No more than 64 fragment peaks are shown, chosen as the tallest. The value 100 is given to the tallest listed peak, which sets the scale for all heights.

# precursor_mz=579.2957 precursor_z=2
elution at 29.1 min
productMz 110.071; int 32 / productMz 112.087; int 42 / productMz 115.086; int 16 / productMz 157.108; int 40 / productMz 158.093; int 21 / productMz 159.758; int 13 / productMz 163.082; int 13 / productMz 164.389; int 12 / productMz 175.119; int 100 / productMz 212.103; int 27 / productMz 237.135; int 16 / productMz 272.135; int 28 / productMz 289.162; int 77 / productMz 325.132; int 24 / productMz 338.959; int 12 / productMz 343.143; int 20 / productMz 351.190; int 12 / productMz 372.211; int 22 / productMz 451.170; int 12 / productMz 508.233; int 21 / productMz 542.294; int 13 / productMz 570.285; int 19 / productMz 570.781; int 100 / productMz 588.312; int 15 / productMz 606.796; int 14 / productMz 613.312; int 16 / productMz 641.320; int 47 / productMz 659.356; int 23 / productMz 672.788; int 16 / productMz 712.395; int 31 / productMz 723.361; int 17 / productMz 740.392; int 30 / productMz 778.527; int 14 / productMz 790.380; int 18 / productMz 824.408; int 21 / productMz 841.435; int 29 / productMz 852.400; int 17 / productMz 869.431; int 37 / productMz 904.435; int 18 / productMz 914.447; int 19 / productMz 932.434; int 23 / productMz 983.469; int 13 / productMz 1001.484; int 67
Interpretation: RPNMAAVENR
Est. probability: 0.99
Modified residues: none | Formula: C46H80N18O15S | Bond coverage: 9 of 9 | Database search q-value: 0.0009 | Organism: Haloferax volcanii | Observed mass: 1156.577 Da
Matched peaks:
productMz 110.071; int 32; label ? / productMz 112.087; int 42; label immonium R-NH3 / productMz 115.086; int 16; label ? / productMz 157.108; int 40; label y(1)-H2O / productMz 158.093; int 21; label y(1)-NH3 / productMz 159.758; int 13; label ? / productMz 163.082; int 13; label ? / productMz 164.389; int 12; label ? / productMz 175.119; int 100; label y(1) / productMz 212.103; int 27; label internal PN / productMz 237.135; int 16; label b(2)-NH3 / productMz 272.135; int 28; label y(2)-NH3 / productMz 289.162; int 77; label y(2) / productMz 325.132; int 24; label ? / productMz 338.959; int 12; label ? / productMz 343.143; int 20; label internal PNM / productMz 351.190; int 12; label ? / productMz 372.211; int 22; label ? / productMz 451.170; int 12; label ? / productMz 508.233; int 21; label ? / productMz 542.294; int 13; label ? / productMz 570.285; int 19; label b(5) / productMz 570.781; int 100; label parent-NH3 2+ / productMz 588.312; int 15; label y(5) / productMz 606.796; int 14; label ? / productMz 613.312; int 16; label ? / productMz 641.320; int 47; label b(6) / productMz 659.356; int 23; label y(6) / productMz 672.788; int 16; label ? / productMz 712.395; int 31; label a(7) / productMz 723.361; int 17; label b(7)-NH3 / productMz 740.392; int 30; label b(7) / productMz 778.527; int 14; label ? / productMz 790.380; int 18; label y(7) / productMz 824.408; int 21; label ? / productMz 841.435; int 29; label a(8) / productMz 852.400; int 17; label b(8)-NH3 / productMz 869.431; int 37; label b(8) / productMz 904.435; int 18; label y(8) / productMz 914.447; int 19; label ? / productMz 932.434; int 23; label ? / productMz 983.469; int 13; label b(9) / productMz 1001.484; int 67; label y(9)

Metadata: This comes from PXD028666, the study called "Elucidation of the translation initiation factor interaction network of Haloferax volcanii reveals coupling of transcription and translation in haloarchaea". The analysed material came from Haloferax volcanii. The sample: material: cytoplasmic extract, nickel affinity eluate; extract: His6-tag co-affinity isolation, tryptic digest. Digestion protease: trypsin. Spectra were recorded on LTQ Orbitrap Velos using HCD fragmentation.